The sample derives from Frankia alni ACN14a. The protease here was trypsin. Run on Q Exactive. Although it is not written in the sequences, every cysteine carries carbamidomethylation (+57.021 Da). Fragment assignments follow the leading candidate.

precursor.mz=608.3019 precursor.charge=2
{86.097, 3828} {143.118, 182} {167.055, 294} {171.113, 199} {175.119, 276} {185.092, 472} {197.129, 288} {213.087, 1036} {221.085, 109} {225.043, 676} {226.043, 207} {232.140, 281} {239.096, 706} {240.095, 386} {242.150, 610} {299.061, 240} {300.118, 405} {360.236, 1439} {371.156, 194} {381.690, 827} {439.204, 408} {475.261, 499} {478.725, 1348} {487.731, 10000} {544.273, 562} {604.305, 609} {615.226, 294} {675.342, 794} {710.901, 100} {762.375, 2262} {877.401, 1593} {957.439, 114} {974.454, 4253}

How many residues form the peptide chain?
12 amino acid residues.

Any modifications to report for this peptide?
No, nothing to report.

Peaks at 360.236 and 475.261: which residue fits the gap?
The difference is 115.025, which corresponds to aspartate (D), residue mass 115.027.

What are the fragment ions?
y1 = 175.119, y2 = 232.140, y3 = 360.236, y4 = 475.261, y5 = 604.305, y6 = 675.342, y7 = 762.375, y7²⁺ = 381.690, y8 = 877.401, y8²⁺ = 439.204, y9 = 974.454, y9²⁺ = 487.731, y10²⁺ = 544.273, b3 = 242.150, y9-H2O²⁺ = 478.725, int GL-CO = 143.118, int GL = 171.113, int PD-CO = 185.092, int PD = 213.087, int PDS = 300.118, int PDSA = 371.156, int PDSAED = 615.226, imm L/I = 86.097

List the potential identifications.
AGLPDSAEDKGR
Posterior probability: 99%

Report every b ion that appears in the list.
b3.

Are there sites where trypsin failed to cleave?
Total missed: 1 (after K10).

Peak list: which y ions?
y1, y2, y3, y4, y5, y6, y7, y8, y9 and y10.